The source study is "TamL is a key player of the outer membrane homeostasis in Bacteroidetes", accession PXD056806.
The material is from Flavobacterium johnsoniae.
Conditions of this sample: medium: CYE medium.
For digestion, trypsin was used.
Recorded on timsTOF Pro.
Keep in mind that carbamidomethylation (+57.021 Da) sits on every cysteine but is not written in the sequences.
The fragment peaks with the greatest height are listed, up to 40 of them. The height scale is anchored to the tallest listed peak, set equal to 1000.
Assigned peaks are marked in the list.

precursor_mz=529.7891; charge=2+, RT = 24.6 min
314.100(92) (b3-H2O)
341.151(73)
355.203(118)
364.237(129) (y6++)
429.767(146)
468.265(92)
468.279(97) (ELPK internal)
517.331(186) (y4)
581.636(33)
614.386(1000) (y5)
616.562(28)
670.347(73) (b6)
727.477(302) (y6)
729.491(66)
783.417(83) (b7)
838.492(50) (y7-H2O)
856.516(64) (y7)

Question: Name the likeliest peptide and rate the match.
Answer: SDELPKIEK
Match probability: 0.99

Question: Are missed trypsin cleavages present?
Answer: Yes, 1: after K6.

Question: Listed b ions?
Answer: b6 and b7.

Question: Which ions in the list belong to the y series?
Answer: y4, y5, y6 and y7.